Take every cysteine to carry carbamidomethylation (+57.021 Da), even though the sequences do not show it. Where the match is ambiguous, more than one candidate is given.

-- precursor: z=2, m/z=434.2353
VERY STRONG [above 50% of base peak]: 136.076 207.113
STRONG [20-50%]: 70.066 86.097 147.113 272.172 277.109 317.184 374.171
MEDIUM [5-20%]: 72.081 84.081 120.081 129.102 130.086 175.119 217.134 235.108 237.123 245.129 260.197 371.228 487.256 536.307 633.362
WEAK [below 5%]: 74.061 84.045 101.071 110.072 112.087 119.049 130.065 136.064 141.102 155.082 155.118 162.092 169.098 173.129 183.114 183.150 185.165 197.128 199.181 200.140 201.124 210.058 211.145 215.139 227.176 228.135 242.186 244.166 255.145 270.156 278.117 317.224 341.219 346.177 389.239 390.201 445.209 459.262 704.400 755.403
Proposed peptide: YAPFEIK - 0.99
Modified residues: none; Calculated mass: 866.4538 Da; Precursor mass error: +2.6 ppm; Intensity explained: 75%; Bonds covered: 6 of 6; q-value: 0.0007; From protein: RRM domain-containing protein (grld-1, H2KYB8); Organism: Caenorhabditis elegans; Residues whose order the peaks leave open: none
Explained peaks: Y immonium = 136.076; a2 = 207.113; L/I immonium = 86.097; int(PFE) = 374.171; P immonium = 70.066; y5++ = 317.184; y1 = 147.113; int(PF) = 245.129; y2 = 260.197; y5 = 633.362; y1-H2O = 129.102; int(PF-CO) = 217.134; F immonium = 120.081; y4 = 536.307; b2 = 235.108; y1-NH3 = 130.086; K-NH3 immonium = 84.081; y3-H2O = 371.228; int(PFEI) = 487.256; y3 = 389.239; E-H2O immonium = 84.045; int(APFE) = 445.209; y6 = 704.400; y2-H2O = 242.186; int(AP-CO) = 141.102; int(FEI) = 390.201; int(AP) = 169.098

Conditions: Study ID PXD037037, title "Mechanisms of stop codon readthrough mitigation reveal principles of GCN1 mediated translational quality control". Organisms in this study: Caenorhabditis elegans and Homo sapiens. Enzymatic digestion was performed using trypsin. Spectra were acquired by HCD fragmentation; the instrument was Q Exactive HF.